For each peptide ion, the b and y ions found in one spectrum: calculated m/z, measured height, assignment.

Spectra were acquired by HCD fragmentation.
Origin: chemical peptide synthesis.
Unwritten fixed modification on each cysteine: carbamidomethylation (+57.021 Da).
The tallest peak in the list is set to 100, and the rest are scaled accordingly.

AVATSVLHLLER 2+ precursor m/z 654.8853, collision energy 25
> 569.833(100) y10++
> 667.389(57) y5
> 780.473(53) y6
> 534.314(41) y9++
> 966.573(34) y8
> 1138.658(33) y10
> 171.113(31) b2
> 879.541(23) y7
> 530.330(19) y4
> 1067.621(19) y9
> 242.150(18) b3
> 417.246(15) y3
> 175.119(12) y1
> 343.198(12) b4
> 619.367(12) y11++
> 779.441(12) b8
> 529.298(10) b6
> 483.790(9) y8++
> 304.162(8) y2
> 642.382(7) b7
> 892.525(7) b9
> 1134.652(6) b11
> 430.230(5) b5
> 1005.609(4) b10
> 440.274(1) y7++

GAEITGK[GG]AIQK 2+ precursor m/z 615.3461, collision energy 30
> 859.500(100) y7
> 258.108(68) b3
> 758.452(55) y6
> 129.066(32) b2
> 972.584(21) y8
> 459.293(15) y4
> 472.240(13) b5
> 147.113(11) y1
> 371.193(11) b4
> 486.795(11) y8++
> 430.253(10) y7++
> 275.171(9) y2
> 388.255(8) y3
> 701.430(8) y5
> 551.317(5) y9++
> 955.521(4) b9
> 586.835(3) y10++
> 771.400(3) b7
> 1083.579(3) b10
> 1101.626(3) y9
> 379.730(1) y6++
> 529.262(1) b6

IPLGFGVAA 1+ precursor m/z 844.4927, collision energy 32
> 731.409(100) y8
> 684.408(96) b7
> 211.144(94) b2
> 585.340(70) b6
> 381.250(66) b4
> 528.318(46) b5
> 755.445(46) b8
> 324.228(19) b3
> 521.272(18) y6
> 464.250(12) y5
> 161.092(10) y2
> 634.356(8) y7
> 317.182(6) y4
> 260.160(5) y3

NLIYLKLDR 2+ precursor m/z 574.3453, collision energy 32
> 807.472(100) y6
> 228.134(66) b2
> 920.556(54) y7
> 644.409(35) y5
> 341.218(34) b3
> 460.782(34) y7++
> 531.325(23) y4
> 175.119(20) y1
> 404.240(18) y6++
> 403.230(12) y3
> 517.324(9) y8++
> 504.282(6) b4
> 290.146(3) y2
> 322.708(2) y5++
> 973.572(1) b8

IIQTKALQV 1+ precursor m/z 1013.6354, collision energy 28
> 768.498(100) b7
> 655.414(99) b6
> 896.556(54) b8
> 355.234(35) b3
> 584.377(29) b5
> 456.282(27) b4
> 558.361(19) y5
> 659.409(17) y6
> 787.467(14) y7
> 227.175(9) b2

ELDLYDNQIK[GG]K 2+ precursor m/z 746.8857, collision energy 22
> 1022.527(100) y7
> 859.463(96) y6
> 625.822(77) y9++
> 358.161(63) b3
> 147.113(45) y1
> 389.251(44) y2
> 744.436(43) y5
> 471.245(32) b4
> 1250.638(31) y9
> 568.309(23) y8++
> 1135.611(22) y8
> 502.335(21) y3
> 634.308(20) b5
> 1346.659(19) b10
> 243.134(18) b2
> 682.364(14) y10++
> 749.335(14) b6
> 511.767(12) y7++
> 630.393(11) y4
> 1104.521(10) b9
> 991.437(7) b8
> 673.833(3) b10++
> 863.378(3) b7

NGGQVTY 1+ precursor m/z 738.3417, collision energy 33
> 357.152(100) b4
> 229.093(44) b3
> 172.072(39) b2
> 456.220(21) b5
> 283.129(10) y2
> 557.268(7) b6
> 182.081(5) y1

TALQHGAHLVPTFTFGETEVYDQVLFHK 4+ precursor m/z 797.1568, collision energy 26
> 1079.528(100) y18++
> 465.251(78) b9++
> 514.785(74) b10++
> 1028.564(56) b10
> 720.021(50) y18+++
> 408.709(33) b8++
> 1049.542(33) y8
> 980.478(20) y16++
> 886.478(19) y7
> 904.460(19) b17++
> 1019.505(19) b19++
> 816.411(17) b8
> 929.495(13) b9
> 1148.610(13) y9
> 284.172(11) y2
> 431.240(11) y3
> 544.324(11) y4
> 737.894(11) b14++
> 839.939(11) b16++
> 525.274(9) y8++
> 771.451(9) y6
> 856.420(9) y14++
> 1031.002(9) y17++
> 1129.062(9) y19++
> 1378.700(9) y11
> 173.092(7) b2
> 574.809(7) y9++
> 782.886(7) y13++
> 906.944(7) y15++
> 1069.039(7) b20++
> 1277.652(7) y10
> 924.798(6) y24+++
> 1005.178(6) y26+++
> 147.113(4) y1
> 643.393(4) y5
> 687.370(4) b13++
> 811.428(4) b15++
> 1208.084(4) b22++
> 1564.764(4) y13
> 551.294(2) b5
> 613.836(2) b12++
> 679.352(2) b7
> 954.984(2) b18++

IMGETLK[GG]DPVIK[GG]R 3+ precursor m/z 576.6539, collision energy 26
> 742.415(100) y11++
> 807.935(44) y12++
> 726.462(38) y5
> 841.489(21) y6
> 363.735(20) y5++
> 530.341(18) y3
> 245.132(15) b2
> 649.383(15) y9++
> 542.317(10) y7++
> 417.257(8) y2
> 1083.627(8) y7
> 1002.492(7) b8
> 598.859(6) y8++
> 713.904(6) y10++
> 629.409(5) y4
> 175.119(4) y1
> 302.153(3) b3
> 421.248(3) y6++
> 431.196(2) b4
> 501.750(2) b8++
> 532.244(2) b5
> 645.328(2) b6
> 887.466(2) b7

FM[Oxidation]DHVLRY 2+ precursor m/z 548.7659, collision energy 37
> 687.394(100) y5
> 802.421(88) y6
> 550.335(87) y4
> 451.266(69) y3
> 344.200(58) y5++
> 401.714(27) y6++
> 338.182(25) y2
> 475.232(24) y7++
> 182.081(19) y1
> 295.111(10) b2
> 547.197(10) b4
> 410.138(7) b3
> 458.229(7) b7++
> 646.265(6) b5
> 949.456(6) y7

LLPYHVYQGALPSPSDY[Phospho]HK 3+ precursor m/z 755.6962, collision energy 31
> 1010.398(100) y8
> 505.703(59) y8++
> 826.313(56) y6
> 1142.599(48) b10
> 413.660(31) y6++
> 1255.683(19) b11
> 913.345(18) y7
> 227.175(16) b2
> 527.201(12) y3
> 1019.957(12) y17++
> 723.419(11) b6
> 729.260(10) y5
> 1071.562(10) b9
> 536.285(8) b9++
> 562.245(8) y9++
> 457.176(7) y7++
> 147.113(6) y1
> 1014.541(6) b8
> 1123.482(4) y9
> 624.350(3) b5
> 284.172(2) y2
> 571.803(2) b10++
> 642.228(2) y4